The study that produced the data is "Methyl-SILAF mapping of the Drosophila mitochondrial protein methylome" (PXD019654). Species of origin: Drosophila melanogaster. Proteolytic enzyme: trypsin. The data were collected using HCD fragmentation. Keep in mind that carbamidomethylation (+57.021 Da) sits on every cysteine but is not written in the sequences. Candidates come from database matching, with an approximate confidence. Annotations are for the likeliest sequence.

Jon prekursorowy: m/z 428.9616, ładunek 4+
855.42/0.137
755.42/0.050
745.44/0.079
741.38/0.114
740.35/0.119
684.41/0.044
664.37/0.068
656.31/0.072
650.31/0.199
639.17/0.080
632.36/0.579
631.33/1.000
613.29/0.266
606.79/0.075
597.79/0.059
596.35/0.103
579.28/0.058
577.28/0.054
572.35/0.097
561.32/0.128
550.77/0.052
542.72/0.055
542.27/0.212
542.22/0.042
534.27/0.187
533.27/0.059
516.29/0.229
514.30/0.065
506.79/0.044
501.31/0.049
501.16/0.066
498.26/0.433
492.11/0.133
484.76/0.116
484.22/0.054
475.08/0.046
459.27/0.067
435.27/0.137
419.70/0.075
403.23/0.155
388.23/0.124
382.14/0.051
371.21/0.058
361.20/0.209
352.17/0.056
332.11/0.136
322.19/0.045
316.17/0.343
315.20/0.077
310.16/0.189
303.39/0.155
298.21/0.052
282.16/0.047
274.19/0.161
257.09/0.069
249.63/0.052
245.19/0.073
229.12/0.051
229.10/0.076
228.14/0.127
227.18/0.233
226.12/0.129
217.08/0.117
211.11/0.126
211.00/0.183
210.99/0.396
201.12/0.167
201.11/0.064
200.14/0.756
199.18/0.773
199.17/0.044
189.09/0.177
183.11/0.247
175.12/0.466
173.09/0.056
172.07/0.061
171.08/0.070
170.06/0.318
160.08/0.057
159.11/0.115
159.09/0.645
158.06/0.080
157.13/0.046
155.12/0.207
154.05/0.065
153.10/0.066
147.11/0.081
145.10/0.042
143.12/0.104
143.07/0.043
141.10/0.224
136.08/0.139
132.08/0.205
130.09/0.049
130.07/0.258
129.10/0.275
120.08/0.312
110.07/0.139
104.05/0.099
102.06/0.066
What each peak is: 102.06 imm(E), 110.07 imm(H), 159.09 imm(W), 175.12 y1, 200.14 a2, 211.11 b2-NH3, 228.14 b2, 249.63 y3^2, 332.11 internal SED, 361.20 y2, 419.70 y6-NH3^2, 484.22 b4-NH3, 484.76 y7^2, 498.26 y3, 533.27 y8-H2O^2, 542.27 y8^2, 550.77 b9^2, 597.79 y9-H2O^2, 606.79 y9^2, 613.29 y4, 650.31 y10^2, 741.38 y5, 855.42 y6
What it could be:
* NIWSEDLNKDHWR: firm
Share of listed intensity explained: 29%
Taxon: Drosophila melanogaster
Neutral mass: 1711.817 Da